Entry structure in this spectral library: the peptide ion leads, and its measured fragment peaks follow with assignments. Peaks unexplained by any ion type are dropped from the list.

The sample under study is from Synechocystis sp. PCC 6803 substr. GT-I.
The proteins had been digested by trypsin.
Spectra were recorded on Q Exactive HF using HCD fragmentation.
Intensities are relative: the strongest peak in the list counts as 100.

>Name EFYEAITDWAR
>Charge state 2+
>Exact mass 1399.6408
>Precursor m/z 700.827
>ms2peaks
102.055; 6 (a(1))
120.081; 12 (Imm-F)
136.076; 100 (Imm-Y)
175.119; 15 (y(1))
201.087; 5 (int(EA))
246.156; 8 (y(2))
249.123; 62 (a(2))
259.108; 13 (b(2)-H2O)
265.118; 13 (int(YE-CO))
277.118; 37 (b(2))
293.113; 36 (int(YE))
364.150; 19 (int(YEA))
422.171; 17 (b(3)-H2O)
432.235; 34 (y(3))
440.182; 8 (b(3))
547.263; 16 (y(4))
551.214; 14 (b(4)-H2O)
569.223; 4 (b(4))
622.250; 4 (b(5)-H2O)
648.310; 67 (y(5))
761.394; 54 (y(6))
832.431; 76 (y(7))
943.462; 8 (y(8)-H2O)
961.474; 48 (y(8))
1124.537; 39 (y(9))
//
Match probability: 0.99

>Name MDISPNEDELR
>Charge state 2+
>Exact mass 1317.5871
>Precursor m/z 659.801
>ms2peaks
104.053; 17 (Imm-M)
175.119; 9 (y(1))
201.124; 15 (int(IS))
212.103; 18 (int(PN))
219.080; 10 (a(2))
247.075; 57 (b(2))
288.203; 8 (y(2))
316.151; 6 (int(DIS))
360.159; 16 (b(3))
417.245; 7 (y(3))
429.179; 5 (b(4)-H2O)
436.709; 30 (y(7)++)
447.190; 8 (b(4))
480.225; 9 (y(8)++)
532.273; 7 (y(4))
775.360; 9 (y(6))
872.411; 100 (y(7))
959.443; 62 (y(8))
1072.528; 17 (y(9))
1187.553; 11 (y(10))
//
Match probability: 0.99

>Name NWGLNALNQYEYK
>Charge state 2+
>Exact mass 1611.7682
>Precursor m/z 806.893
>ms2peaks
147.113; 10 (y(1))
159.092; 29 (Imm-W)
273.135; 100 (a(2))
284.103; 21 (b(2)-NH3)
301.130; 70 (b(2))
310.176; 24 (y(2))
358.151; 50 (b(3))
439.220; 9 (y(3))
602.282; 22 (y(4))
639.288; 9 (b(6)-NH3)
730.343; 10 (y(5))
844.384; 39 (y(6))
957.468; 36 (y(7))
1028.505; 29 (y(8))
1142.549; 49 (y(9))
1255.633; 16 (y(10))
1295.629; 10 (y(11)-NH3)
1312.655; 75 (y(11))
//
Match probability: 0.99

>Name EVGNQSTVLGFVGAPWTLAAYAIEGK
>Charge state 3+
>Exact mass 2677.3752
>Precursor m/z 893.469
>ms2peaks
204.134; 12 (y(2))
256.144; 20 (int(PW-CO))
284.139; 29 (int(PW))
315.166; 10 (y(3)-H2O)
333.176; 15 (y(3))
367.176; 15 (int(PWT-H2O))
385.187; 19 (int(PWT))
446.261; 10 (y(4))
510.231; 12 (b(5)-H2O)
517.297; 15 (y(5))
640.345; 8 (int(PWTLAA))
651.350; 14 (y(12)-H2O++)
660.353; 32 (y(12)++)
680.360; 24 (y(6))
751.399; 33 (y(7))
797.377; 8 (b(8)-H2O)
815.386; 13 (b(8))
822.436; 39 (y(8))
911.456; 8 (b(9)-NH3)
928.475; 10 (b(9))
935.520; 29 (y(9))
967.486; 11 (b(10)-H2O)
985.495; 32 (b(10))
1036.568; 47 (y(10))
1114.554; 8 (b(11)-H2O)
1115.543; 10 (b(11)-NH3)
1132.563; 21 (b(11))
1222.646; 16 (y(11))
1319.700; 100 (y(12))
1359.689; 11 (b(14))
1447.756; 26 (y(14))
//
Match probability: 0.99

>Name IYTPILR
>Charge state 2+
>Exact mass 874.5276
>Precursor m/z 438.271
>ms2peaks
70.066; 5 (Imm-P)
74.061; 2 (Imm-T)
86.097; 100 (Imm-L/I)
136.076; 49 (Imm-Y)
175.119; 15 (y(1))
183.149; 2 (int(PI-CO))
211.144; 2 (int(PI))
249.160; 59 (a(2))
249.674; 17 (y(4)++)
265.118; 6 (int(YT))
271.176; 3 (y(2)-NH3)
277.155; 22 (b(2))
288.203; 4 (y(2))
291.192; 11 (y(5)-H2O++)
300.197; 4 (y(5)++)
372.724; 11 (y(6)-H2O++)
378.202; 3 (b(3))
401.287; 6 (y(3))
429.266; 3 (prec-H2O++)
481.313; 4 (y(4)-NH3)
498.340; 55 (y(4))
581.379; 2 (y(5)-H2O)
582.363; 2 (y(5)-NH3)
599.388; 47 (y(5))
744.440; 5 (y(6)-H2O)
762.451; 8 (y(6))
//
Match probability: 0.99